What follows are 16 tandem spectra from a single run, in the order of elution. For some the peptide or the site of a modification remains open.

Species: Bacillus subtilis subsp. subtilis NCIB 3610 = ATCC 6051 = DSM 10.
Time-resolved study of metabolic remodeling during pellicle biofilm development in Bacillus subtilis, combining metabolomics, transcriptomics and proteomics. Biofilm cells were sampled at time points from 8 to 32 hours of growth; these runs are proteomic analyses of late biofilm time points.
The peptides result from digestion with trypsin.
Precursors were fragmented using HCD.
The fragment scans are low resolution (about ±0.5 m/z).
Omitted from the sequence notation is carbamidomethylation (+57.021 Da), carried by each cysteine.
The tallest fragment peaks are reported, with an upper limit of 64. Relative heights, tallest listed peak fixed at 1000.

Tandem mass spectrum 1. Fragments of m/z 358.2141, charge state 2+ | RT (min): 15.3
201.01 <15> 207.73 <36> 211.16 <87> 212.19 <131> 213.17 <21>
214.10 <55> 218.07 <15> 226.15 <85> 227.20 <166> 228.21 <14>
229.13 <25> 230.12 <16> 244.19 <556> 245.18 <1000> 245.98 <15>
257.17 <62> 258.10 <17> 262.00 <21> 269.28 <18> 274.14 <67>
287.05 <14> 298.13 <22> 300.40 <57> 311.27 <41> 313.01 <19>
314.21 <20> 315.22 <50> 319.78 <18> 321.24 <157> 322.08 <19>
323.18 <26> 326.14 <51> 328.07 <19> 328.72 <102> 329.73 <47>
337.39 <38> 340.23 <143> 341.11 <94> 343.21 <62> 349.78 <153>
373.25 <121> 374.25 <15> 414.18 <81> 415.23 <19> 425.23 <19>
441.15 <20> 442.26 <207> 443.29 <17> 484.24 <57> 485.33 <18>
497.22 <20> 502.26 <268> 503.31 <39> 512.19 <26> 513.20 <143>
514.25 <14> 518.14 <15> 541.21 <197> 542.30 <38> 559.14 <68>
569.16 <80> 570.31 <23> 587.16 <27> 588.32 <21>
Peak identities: none
Potential peptides: not identified

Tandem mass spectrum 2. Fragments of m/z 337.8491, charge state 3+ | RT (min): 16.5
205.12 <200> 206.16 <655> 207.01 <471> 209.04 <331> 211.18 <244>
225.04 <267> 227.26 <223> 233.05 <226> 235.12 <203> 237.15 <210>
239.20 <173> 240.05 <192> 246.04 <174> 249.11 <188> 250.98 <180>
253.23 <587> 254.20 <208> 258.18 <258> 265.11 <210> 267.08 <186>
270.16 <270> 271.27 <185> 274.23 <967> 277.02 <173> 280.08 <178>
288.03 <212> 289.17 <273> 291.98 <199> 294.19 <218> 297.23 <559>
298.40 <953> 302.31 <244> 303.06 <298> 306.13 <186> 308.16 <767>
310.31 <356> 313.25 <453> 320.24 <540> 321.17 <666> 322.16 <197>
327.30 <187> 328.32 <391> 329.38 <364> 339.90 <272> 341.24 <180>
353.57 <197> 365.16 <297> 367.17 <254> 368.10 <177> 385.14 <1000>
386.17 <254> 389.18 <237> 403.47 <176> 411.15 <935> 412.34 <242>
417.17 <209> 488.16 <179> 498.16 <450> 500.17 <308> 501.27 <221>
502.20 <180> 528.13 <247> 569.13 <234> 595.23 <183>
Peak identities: none
Potential peptides: no confident match

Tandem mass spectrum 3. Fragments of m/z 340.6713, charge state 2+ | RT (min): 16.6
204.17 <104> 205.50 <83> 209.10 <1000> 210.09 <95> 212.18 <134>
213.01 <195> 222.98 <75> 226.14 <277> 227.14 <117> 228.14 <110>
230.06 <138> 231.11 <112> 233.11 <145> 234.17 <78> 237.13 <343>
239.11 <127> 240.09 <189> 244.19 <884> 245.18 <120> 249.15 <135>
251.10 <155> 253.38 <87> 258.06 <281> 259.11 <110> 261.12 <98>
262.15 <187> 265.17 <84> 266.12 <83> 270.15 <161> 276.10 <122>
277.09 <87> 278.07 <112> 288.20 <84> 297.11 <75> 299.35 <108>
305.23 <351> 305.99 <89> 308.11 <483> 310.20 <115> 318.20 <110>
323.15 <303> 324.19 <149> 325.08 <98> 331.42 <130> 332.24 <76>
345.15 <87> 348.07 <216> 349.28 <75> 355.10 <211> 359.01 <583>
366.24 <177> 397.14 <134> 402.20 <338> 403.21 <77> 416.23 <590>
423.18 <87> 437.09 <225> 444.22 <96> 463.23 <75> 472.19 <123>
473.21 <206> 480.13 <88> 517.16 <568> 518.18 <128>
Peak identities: none
Potential peptides: no confident match

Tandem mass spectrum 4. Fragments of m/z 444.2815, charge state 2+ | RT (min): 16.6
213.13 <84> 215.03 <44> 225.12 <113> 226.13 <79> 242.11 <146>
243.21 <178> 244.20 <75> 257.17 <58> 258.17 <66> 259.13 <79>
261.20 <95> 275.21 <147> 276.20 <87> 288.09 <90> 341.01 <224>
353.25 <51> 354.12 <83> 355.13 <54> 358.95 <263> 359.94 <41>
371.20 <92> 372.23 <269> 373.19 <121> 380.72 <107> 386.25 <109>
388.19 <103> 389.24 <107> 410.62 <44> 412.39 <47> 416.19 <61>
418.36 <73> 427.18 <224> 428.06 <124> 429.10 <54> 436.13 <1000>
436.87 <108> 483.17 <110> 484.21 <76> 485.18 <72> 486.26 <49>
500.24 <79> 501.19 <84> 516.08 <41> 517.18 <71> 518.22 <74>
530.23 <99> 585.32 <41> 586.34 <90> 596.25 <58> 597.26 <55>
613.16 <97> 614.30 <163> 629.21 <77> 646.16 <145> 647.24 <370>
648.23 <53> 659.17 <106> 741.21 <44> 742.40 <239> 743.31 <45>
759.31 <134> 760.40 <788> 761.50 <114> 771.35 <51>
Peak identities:
  225.12 b2-NH3
  242.11 b2
  257.17 y2-H2O
  258.17 y2-NH3
  275.21 y2
  353.25 b3-H2O
  354.12 b3-NH3
  388.19 y3
  436.13 p-NH3++
  483.17 b4-NH3
  517.18 y4
  585.32 a5
  596.25 b5-NH3
  613.16 b5
  629.21 y5-NH3
  646.16 y5
  759.31 y6
Potential peptides:
1. KLEEIKK [90%]
Theoretical neutral mass: 886.5488 Da
Mass error: -0.4 ppm
Protein: Putative signal peptide peptidase SppA (sppA, O34525)
Position in protein: 125-131

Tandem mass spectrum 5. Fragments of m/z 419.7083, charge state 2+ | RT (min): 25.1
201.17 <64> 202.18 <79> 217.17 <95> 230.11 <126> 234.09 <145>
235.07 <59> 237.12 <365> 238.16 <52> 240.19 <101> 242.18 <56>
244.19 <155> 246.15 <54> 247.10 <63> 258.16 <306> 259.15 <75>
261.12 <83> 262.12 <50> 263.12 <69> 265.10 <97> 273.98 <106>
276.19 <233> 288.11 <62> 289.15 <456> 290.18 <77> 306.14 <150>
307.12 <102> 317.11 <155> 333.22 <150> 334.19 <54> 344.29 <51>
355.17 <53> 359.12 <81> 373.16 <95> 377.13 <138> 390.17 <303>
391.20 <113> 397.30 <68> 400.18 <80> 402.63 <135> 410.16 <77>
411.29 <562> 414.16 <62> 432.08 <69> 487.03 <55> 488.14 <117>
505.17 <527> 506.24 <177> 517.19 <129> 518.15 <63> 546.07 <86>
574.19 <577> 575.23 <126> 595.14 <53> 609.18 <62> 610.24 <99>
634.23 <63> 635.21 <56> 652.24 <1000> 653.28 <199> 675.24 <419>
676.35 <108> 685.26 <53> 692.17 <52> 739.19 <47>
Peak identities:
  237.12 a2
  247.10 b2-H2O
  265.10 b2
  333.22 y2
  488.14 b5-H2O
  517.19 y4
  574.19 y5
  575.23 y5 isotope
  675.24 y6
  676.35 y6 isotope
  692.17 b6
Potential peptides:
1. YTGPSWK [75%]

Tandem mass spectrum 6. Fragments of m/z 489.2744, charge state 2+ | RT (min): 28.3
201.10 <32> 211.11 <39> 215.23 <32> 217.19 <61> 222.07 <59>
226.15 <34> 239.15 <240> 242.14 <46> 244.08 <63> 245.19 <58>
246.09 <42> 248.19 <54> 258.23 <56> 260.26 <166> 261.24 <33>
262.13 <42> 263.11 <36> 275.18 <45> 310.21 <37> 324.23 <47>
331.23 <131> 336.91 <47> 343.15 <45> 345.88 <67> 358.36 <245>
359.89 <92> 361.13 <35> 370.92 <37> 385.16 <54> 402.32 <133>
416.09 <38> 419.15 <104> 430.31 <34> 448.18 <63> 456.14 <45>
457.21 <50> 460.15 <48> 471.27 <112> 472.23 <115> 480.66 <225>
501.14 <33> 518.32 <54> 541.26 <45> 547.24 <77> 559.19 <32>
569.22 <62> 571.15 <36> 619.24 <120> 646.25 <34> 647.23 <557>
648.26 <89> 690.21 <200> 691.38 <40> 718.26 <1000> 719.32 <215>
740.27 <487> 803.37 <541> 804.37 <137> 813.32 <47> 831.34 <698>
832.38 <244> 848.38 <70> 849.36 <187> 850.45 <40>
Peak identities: none
Potential peptides: no reliable match

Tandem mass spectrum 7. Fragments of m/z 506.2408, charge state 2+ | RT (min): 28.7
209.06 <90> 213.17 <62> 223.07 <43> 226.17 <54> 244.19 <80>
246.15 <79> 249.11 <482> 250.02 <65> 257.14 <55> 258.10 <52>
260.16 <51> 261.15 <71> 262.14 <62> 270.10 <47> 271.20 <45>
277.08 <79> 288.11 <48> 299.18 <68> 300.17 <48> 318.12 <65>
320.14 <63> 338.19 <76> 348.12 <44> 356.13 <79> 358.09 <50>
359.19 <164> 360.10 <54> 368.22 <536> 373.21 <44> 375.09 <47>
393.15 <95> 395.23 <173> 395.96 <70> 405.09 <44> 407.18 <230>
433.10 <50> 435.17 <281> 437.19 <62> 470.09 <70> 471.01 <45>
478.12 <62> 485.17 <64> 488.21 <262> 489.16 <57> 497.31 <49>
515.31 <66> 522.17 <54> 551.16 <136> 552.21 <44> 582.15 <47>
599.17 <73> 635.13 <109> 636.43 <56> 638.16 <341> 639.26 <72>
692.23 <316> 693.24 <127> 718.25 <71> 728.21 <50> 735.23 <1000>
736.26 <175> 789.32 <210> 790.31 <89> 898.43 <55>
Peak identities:
  249.11 a2
  277.08 b2
  288.11 y2-H2O
  356.13 b3-H2O
  359.19 y6-H2O++
  368.22 y6++
  437.19 y3
  551.16 y4
  552.21 y4 isotope
  638.16 y5
  639.26 y5 isotope
  718.25 y6-NH3
  735.23 y6
  736.26 y6 isotope
  898.43 y7
Potential peptides:
1. IYPSNMMR [85%]
Theoretical neutral mass: 1010.4678 Da
Mass error: -0.7 ppm
Protein: tRNA hydroxylation protein P1 (trhP1, O32034)
Position in protein: 412-419

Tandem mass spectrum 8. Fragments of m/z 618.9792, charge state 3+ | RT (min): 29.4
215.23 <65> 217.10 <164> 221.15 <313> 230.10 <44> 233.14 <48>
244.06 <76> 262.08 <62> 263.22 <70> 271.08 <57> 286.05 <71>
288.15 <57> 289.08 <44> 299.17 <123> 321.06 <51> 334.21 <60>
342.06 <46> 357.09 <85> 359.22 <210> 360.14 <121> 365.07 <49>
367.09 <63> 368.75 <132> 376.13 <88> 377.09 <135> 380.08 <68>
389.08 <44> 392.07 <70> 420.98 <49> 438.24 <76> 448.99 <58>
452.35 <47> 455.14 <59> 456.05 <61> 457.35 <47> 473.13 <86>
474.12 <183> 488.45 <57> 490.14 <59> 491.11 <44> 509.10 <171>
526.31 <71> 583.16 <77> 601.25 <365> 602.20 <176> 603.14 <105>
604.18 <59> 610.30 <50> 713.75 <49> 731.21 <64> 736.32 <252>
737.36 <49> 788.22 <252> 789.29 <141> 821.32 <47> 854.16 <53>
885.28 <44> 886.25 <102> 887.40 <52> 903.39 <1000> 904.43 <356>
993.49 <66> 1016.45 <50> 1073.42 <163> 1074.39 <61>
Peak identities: none
Potential peptides: not identified

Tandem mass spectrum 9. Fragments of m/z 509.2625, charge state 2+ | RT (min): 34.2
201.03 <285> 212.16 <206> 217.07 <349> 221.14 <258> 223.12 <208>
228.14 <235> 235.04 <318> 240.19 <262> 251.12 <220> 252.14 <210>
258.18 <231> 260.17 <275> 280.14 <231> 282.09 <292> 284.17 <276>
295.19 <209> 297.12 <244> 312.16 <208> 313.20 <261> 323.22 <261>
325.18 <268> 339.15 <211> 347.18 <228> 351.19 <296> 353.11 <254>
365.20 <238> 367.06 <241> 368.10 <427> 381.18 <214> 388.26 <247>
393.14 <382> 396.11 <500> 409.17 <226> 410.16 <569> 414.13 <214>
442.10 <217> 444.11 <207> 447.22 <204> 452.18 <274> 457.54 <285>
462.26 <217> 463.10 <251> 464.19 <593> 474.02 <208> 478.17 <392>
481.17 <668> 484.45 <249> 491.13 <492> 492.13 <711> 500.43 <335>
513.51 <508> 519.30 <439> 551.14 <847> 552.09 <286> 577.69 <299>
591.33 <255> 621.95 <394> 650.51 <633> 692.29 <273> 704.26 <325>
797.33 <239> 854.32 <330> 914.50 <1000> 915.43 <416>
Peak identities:
  221.14 b2
  368.10 b3
  388.26 y3
  500.43 p-H2O++
  551.14 y4
  552.09 y4 isotope
  650.51 y5
  797.33 y6
  854.32 y7
Potential peptides:
1. YGFVYVNR [80%]

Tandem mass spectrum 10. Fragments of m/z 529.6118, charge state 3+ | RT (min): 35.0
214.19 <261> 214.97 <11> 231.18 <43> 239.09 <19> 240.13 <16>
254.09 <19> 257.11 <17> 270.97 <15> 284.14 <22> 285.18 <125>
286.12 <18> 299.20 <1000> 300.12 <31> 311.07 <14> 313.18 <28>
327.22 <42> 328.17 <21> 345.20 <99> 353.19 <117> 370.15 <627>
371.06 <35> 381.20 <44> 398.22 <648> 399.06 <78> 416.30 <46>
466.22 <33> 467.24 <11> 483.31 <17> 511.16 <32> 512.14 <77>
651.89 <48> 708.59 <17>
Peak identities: none
Potential peptides: no reliable match

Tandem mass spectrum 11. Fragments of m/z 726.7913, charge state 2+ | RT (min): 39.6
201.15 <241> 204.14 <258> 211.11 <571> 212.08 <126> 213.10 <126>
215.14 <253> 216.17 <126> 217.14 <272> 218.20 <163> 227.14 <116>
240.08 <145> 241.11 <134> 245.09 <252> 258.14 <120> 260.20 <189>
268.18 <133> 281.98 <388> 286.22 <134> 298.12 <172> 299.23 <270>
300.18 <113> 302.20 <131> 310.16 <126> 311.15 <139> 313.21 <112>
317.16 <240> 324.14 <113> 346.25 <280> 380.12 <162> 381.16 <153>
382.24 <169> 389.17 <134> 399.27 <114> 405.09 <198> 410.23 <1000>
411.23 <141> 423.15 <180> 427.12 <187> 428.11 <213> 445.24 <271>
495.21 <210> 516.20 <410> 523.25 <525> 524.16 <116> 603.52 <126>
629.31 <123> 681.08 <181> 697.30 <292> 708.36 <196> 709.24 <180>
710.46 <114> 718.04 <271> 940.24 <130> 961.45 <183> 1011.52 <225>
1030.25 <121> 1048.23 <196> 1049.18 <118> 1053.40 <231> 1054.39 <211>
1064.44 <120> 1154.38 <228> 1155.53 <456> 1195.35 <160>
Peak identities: none
Potential peptides: unidentified

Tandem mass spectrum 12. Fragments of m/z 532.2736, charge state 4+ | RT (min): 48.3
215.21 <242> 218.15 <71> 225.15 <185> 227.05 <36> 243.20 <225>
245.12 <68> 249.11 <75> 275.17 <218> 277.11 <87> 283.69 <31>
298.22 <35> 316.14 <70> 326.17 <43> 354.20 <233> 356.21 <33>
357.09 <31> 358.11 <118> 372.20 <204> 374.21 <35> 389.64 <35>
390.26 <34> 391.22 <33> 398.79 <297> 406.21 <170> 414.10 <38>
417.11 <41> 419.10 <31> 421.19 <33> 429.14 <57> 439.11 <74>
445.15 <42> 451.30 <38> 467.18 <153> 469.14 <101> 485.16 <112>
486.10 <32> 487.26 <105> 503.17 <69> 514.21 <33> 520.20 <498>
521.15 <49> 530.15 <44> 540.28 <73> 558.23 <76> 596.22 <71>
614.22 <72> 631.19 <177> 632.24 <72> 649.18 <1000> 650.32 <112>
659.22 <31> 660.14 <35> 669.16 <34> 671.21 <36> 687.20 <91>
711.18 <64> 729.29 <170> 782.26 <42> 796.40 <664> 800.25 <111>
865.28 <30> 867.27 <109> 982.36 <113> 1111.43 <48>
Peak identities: none
Potential peptides: none found

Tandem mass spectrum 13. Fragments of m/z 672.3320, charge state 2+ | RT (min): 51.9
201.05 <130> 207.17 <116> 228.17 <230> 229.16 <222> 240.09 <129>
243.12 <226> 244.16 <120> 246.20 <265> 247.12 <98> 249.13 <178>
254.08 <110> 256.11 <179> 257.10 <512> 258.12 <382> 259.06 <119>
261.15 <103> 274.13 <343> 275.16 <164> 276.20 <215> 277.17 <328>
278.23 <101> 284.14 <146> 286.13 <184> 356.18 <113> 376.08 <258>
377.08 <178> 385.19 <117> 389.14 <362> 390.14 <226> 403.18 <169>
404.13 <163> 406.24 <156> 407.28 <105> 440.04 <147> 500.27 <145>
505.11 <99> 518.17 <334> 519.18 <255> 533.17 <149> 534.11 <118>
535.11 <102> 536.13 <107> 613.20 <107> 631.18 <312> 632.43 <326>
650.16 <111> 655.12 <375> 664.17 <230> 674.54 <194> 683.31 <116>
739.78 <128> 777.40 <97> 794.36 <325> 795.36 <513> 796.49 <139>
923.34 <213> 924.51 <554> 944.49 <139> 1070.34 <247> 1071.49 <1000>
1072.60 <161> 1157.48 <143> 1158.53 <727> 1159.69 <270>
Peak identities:
  246.20 a2
  256.11 b2-H2O
  274.13 b2
  276.20 y2
  389.14 y3
  403.18 b3-H2O
  500.27 y4-H2O
  518.17 y4
  631.18 y5
  794.36 y6
  923.34 y7
  1070.34 y8
  1157.48 y9
Potential peptides:
1. WSFEYLELEK [99%]
Theoretical neutral mass: 1342.6445 Da
Mass error: +3.7 ppm
Protein: Type II restriction enzyme BsuMI component YdiS (ydiS, O34885)
Position in protein: 221-230

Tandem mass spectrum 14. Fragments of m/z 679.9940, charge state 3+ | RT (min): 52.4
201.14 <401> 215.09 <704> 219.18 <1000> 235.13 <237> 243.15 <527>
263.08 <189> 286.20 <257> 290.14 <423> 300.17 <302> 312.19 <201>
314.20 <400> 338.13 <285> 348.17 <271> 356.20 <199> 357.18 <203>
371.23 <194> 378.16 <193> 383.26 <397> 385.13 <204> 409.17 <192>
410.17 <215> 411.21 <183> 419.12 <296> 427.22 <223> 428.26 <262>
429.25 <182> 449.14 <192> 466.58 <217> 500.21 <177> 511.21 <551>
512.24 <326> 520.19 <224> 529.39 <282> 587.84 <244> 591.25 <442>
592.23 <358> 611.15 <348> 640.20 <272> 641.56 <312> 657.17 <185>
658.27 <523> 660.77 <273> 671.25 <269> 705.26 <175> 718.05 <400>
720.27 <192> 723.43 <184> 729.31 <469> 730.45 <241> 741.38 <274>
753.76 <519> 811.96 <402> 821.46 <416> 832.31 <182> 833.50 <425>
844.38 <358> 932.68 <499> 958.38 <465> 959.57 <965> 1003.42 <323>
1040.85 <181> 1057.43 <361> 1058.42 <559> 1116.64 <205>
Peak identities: none
Potential peptides: none found

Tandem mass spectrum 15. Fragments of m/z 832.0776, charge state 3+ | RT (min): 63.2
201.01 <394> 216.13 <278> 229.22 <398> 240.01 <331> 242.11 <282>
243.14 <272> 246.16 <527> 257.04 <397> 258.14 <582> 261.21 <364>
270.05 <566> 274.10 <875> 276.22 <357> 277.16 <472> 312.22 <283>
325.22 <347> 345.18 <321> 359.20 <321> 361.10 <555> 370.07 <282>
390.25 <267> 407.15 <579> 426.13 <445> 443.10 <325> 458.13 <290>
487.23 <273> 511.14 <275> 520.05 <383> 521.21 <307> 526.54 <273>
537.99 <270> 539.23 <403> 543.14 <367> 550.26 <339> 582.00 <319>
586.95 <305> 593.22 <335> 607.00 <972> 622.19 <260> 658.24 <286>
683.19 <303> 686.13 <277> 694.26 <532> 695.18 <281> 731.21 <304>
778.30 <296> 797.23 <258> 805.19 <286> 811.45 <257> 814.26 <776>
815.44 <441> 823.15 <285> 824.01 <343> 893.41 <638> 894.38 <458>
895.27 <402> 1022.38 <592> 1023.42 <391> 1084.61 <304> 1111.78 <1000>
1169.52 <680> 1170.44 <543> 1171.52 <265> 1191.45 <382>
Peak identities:
  246.16 a2
  274.10 b2
  276.22 y2
  361.10 b3
  407.15 y3
  607.00 b10++
  694.26 y6
  695.18 y6 isotope
  893.41 y8
  894.38 y8 isotope
  1022.38 y9
  1023.42 y9 isotope
  1084.61 b9
  1169.52 y10
  1170.44 y10 isotope
  1191.45 y20++
Potential peptides:
1. LCSMLTHLQQLFEAQSSLMEK [99%]
Theoretical neutral mass: 2493.2066 Da
Mass error: +1.8 ppm
Protein: 3'-5' exonuclease DinG (dinG, P54394)
Position in protein: 577-597

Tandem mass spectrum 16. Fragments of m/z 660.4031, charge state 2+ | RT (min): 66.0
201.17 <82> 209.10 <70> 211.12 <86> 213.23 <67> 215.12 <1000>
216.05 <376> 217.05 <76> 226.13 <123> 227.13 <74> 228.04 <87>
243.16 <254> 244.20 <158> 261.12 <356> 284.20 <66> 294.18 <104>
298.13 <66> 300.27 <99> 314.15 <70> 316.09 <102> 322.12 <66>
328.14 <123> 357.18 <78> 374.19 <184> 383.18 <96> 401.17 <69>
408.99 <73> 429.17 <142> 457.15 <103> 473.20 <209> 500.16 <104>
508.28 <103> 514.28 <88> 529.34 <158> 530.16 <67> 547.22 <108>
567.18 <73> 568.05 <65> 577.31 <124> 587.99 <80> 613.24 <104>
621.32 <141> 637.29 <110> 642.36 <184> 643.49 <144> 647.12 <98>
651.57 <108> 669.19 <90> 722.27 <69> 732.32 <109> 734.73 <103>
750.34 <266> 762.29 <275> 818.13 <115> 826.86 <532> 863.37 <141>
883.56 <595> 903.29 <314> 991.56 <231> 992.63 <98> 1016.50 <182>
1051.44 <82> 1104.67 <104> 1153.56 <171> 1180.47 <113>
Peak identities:
  294.18 y2
  621.32 y5
  651.57 p-H2O++
  991.56 y9
  992.63 y9 isotope
  1104.67 y10
Potential peptides:
1. TNIGTVITILFK [35%]